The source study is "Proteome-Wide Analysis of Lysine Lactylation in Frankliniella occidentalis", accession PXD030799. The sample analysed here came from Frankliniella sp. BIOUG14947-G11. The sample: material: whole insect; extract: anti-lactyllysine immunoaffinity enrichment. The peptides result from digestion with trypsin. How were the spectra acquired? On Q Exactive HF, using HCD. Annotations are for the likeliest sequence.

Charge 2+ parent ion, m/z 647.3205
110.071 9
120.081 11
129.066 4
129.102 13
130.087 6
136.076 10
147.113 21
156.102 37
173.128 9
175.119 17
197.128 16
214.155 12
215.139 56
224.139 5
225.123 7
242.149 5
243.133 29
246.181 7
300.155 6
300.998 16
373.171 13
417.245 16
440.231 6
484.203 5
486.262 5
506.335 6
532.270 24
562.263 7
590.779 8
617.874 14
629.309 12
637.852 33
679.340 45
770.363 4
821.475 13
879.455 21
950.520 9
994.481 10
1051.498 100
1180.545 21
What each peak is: 175.12: y(1); 417.25: y(3); 532.27: y(4); 679.34: y(5); 879.46: y(6); 440.23: y(6)(2+); 994.48: y(7); 1051.50: y(8); 1180.55: y(9); 590.78: y(9)(2+); 243.13: b(2); 300.16: b(3); 225.12: b(2)-H2O; 373.17: b(6)-NH3(2+); 215.14: a(2); 120.08: immonium F
Top candidate: LEGDK(lac)FDLER, highly likely
Mods: lactylation on K5; Formula: C56H88N14O21; Monoisotopic mass: 1292.6248 Da; Error: +1.2 ppm; Order not fixed by the main ion series: L8-E9